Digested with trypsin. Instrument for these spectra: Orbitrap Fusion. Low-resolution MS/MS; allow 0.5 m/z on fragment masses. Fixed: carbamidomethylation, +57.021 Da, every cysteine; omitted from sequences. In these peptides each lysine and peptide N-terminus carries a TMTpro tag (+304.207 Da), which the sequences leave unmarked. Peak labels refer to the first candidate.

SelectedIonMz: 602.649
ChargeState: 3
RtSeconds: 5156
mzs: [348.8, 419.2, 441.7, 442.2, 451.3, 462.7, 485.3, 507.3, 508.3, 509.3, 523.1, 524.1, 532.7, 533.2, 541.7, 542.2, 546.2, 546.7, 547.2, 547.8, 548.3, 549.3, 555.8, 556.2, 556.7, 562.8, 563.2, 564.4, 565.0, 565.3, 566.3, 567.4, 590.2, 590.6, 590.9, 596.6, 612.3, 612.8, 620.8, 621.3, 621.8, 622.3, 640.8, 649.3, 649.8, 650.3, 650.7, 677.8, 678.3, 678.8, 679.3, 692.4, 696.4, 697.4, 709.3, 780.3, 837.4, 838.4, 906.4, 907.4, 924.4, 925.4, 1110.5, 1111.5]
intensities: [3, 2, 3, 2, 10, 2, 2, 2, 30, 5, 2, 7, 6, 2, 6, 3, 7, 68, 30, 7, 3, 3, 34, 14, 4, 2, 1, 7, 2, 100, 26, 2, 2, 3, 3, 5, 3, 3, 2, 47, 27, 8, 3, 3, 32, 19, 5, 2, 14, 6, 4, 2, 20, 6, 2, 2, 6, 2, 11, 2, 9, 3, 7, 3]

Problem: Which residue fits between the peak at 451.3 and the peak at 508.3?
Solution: They sit 57.0 apart, and that matches glycine (G) (residue mass 57.0).

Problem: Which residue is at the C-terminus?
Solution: The residue is lysine (K).

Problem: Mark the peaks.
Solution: 451.3 = y1+ | 508.3 = y2+ | 565.3 = y3+ | 696.4 = y4+ | 348.8 = y4++ | 441.7 = y5++ | 709.3 = b3+ | 780.3 = b4+ | 837.4 = b5+ | 924.4 = b6+ | 1110.5 = b7+ | 555.8 = b7++ | 621.3 = b8++ | 649.8 = b9++ | 906.4 = b6-H2O+ | 546.7 = b7-H2O++ | 612.3 = b8-H2O++ | 640.8 = b9-H2O++ | 678.3 = b10++ or y4-H2O+ | 509.3 = y2+ M+1 | 566.3 = y3+ M+1 | 697.4 = y4+ M+1 | 838.4 = b5+ M+1 | 907.4 = b6-H2O+ M+1 | 925.4 = b6+ M+1 | 1111.5 = b7+ M+1

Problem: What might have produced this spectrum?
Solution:
* MLCAGSWMGGK, very strong, 99%